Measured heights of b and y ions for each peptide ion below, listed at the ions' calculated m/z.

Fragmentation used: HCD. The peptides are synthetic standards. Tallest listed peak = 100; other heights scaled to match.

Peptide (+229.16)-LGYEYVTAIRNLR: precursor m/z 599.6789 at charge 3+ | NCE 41
175.1190 79 y1
288.2030 8 y2
336.2192 3 y5(2+)
343.2543 17 b1
371.7378 8 y6(2+)
400.2757 21 b2
402.2459 15 y3
422.2616 6 y7(2+)
471.7958 3 y8(2+)
553.3275 19 y9(2+)
558.3470 3 y4
563.3391 38 b3
617.8488 3 y10(2+)
671.4311 2 y5
692.3817 100 b4
698.3953 7 b10(2+)
699.3804 5 y11(2+)
727.8912 25 y12(2+)
742.4683 3 y6
755.4168 4 b11(2+)
811.9588 10 b12(2+)
843.5159 8 y7
855.4450 40 b5
954.5134 7 b6
1055.5610 2 b7
1126.5981 2 b8

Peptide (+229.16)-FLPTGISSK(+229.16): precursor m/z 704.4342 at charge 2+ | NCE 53
376.2757 10 y1
377.2386 100 b1
463.3078 11 y2
490.3227 16 b2
550.3398 15 y3
663.4238 2 y4
688.4232 2 b4
720.4453 4 y5
745.4446 2 b5
821.4930 2 y6
918.5458 2 y7

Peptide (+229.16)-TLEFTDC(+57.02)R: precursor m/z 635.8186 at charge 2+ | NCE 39
175.1190 12 y1
331.2179 15 b1
335.1496 100 y2
444.3019 6 b2
450.1765 1 y3
573.3445 13 b3
698.2927 3 y5
720.4130 4 b4
821.4606 2 b5
827.3352 1 y6
936.4876 10 b6
940.4193 2 y7

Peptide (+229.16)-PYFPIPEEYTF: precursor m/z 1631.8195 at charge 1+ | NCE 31
490.2863 46 b2
637.3547 100 b3
734.4075 32 b4
785.3352 14 y6
847.4915 74 b5
995.4720 5 y8
1073.5869 9 b7
1202.6295 10 b8
1365.6929 5 b9
1466.7405 3 b10

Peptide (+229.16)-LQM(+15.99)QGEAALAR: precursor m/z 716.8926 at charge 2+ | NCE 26
175.1190 100 y1
246.1561 12 y2
343.2543 73 b1
359.2401 12 y3
430.2773 9 y4
471.3128 32 b2
501.3144 55 y5
545.7691 9 y10(2+)
618.3483 12 b3
687.3784 27 y7
746.4068 19 b4
815.4370 12 y8
932.4709 42 b6
1003.5080 13 b7
1074.5452 35 b8
1090.5310 36 y10
1187.6292 22 b9
1258.6663 43 b10